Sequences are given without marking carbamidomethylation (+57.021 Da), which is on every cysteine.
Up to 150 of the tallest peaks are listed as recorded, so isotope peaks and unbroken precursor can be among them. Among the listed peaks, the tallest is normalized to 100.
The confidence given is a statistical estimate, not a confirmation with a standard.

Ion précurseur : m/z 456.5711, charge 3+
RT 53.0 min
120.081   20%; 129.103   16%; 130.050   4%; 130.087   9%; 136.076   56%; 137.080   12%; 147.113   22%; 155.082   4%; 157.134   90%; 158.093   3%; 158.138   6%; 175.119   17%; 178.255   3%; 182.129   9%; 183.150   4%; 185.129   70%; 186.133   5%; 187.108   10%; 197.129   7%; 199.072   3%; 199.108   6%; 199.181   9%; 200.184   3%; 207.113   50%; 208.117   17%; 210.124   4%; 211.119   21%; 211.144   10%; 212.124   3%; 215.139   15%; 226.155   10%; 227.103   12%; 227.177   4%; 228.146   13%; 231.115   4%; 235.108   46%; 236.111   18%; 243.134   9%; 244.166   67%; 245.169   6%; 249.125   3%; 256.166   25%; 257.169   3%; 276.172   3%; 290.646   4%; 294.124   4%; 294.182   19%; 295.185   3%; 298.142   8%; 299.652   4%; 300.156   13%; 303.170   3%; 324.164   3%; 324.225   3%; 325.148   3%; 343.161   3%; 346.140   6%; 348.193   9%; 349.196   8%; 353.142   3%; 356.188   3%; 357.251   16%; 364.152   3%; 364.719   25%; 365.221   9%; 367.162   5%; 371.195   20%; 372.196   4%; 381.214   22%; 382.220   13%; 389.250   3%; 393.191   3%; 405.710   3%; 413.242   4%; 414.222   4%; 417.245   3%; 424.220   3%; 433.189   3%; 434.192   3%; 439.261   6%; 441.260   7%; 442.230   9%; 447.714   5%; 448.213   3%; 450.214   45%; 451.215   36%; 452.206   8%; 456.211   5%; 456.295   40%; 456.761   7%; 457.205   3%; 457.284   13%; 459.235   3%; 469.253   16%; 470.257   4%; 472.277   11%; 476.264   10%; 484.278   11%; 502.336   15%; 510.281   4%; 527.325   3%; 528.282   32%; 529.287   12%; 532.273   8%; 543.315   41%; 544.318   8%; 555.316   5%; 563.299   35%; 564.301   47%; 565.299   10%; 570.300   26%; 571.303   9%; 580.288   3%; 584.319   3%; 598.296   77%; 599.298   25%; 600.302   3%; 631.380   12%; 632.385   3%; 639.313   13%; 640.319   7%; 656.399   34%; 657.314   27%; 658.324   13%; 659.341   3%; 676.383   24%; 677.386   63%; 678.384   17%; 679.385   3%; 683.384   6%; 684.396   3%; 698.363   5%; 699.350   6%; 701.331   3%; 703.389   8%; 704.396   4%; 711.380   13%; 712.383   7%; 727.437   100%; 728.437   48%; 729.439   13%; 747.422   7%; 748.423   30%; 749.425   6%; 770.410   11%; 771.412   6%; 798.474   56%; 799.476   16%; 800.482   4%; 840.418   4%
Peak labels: 147.113 (y1), 294.182 (y2), 381.214 (y3), 528.282 (y4), 770.410 (y6), 228.146 (b2), 469.253 (b5), 598.296 (b6), 299.652 (b6 2+), 711.380 (b7), 840.418 (b8), 129.103 (y1-H2O), 130.087 (y1-NH3), 276.172 (y2-H2O), 639.313 (y5-H2O), 211.119 (b2-NH3), 580.288 (b6-H2O), 290.646 (b6-H2O 2+), 441.260 (a5), 570.300 (a6), 683.384 (a7), 120.081 (imm(F)), 212.124 (b2-NH3 M+1), 295.185 (y2 M+1), 470.257 (b5 M+1), 529.287 (y4 M+1), 571.303 (a6 M+1), 599.298 (b6 M+1), 600.302 (b6 M+2), 640.319 (y5-H2O M+1), 712.383 (b7 M+1), 771.412 (y6 M+1)
ID: ARPGSELEFSFK
Confidence in the match: 99%
Molecular formula: C62H94N16O19
Theoretical neutral mass: 1366.6881 Da
Precursor error: +2.4 ppm
Intensity explained: 20%
Cleavages seen: 8 of 11
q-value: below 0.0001
Measured neutral mass: 1366.691 Da
Order taken from the database: A1-R2, P3-S5
Looks chimeric with: YALLGSMR, 2+, precursor 455.74. Ions: 175.119 (y1), 235.108 (b2), 348.193 (b3), 393.191 (y3), 450.214 (y4), 563.299 (y5), 676.383 (y6), 747.422 (y7)

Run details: The sample was taken from Moorella thermoacetica ATCC 39073. Experimental condition: strain: ATCC 39073. Enzymatic digestion was performed using trypsin. The peptide ions were fragmented by HCD; the mass spectrometer was Orbitrap Fusion Lumos.